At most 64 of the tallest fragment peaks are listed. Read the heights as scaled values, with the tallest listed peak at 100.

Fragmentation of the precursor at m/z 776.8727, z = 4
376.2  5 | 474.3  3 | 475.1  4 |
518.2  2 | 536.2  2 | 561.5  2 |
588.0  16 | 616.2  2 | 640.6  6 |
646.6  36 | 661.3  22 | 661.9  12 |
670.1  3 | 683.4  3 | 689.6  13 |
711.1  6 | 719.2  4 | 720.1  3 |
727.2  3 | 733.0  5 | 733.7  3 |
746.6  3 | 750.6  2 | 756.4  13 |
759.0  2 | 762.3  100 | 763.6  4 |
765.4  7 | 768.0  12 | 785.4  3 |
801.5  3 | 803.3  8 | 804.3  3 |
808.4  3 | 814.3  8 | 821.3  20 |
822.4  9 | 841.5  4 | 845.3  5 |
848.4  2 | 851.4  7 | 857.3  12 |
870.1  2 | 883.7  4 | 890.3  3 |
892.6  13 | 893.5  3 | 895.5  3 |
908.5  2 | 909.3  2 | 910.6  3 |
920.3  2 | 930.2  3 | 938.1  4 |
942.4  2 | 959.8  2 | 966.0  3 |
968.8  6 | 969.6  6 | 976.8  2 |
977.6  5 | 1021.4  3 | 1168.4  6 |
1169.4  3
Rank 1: DFSSVEGVSMEPGTFNVFPC[Carbamidomethyl]YQLHK[TMT6plex]
Confidence: firm, 99%
Calculated monoisotopic mass: 3103.4622 Da | Precursor error: -0.2 ppm | Share of listed intensity explained: 68% | Backbone bonds with an ion: 11 of 24 | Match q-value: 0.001 | Order not shown by the fragments: D1-V5, G7-V8, P12-G13, T14-F15, N16-V17, P19-H24
Peak assignments: y1 376.2; b5-18 518.2; b5 536.2; y7^2 588.0; y14^3 646.6; y8^2 661.3; b13^2 661.9; y15^3 689.6; y17-18^3 or y17-17^3 756.4; y17^3 762.3; y10^2 768.0; b8-18 803.3; b8-18 isotope 804.3; y19^3 814.3; b8 821.3; b8 isotope 822.4; y20^3 857.3; b17^2 892.6; b9 908.5; b10-18 1021.4; b11 1168.4; b11 isotope 1169.4

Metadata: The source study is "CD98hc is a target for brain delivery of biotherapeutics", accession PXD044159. The material is from Homo sapiens. Enzyme: trypsin. The instrument was Orbitrap Fusion, and the fragmentation method was CID. Fragment m/z values are accurate only to about 0.5.